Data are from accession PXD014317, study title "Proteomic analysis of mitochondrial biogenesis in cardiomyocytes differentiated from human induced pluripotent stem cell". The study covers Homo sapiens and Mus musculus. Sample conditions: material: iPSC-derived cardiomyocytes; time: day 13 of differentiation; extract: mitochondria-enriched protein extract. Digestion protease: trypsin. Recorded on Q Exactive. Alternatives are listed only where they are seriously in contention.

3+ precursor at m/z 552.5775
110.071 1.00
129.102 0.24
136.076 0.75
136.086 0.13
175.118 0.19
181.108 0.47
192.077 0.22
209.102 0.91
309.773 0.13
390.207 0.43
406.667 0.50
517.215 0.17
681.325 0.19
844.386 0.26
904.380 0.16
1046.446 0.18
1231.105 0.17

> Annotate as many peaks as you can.
175.118	y1
390.207	y3
681.325	y5
844.386	y6
1046.446	y8
209.102	b2
406.667	b7^2
181.108	a2
110.071	immonium H
136.076	immonium Y

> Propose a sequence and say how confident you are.
AHYTHSDYQYSQR (prob. 0.99)

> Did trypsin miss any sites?
Missed cleavages: none.

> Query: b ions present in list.
b2 and b7.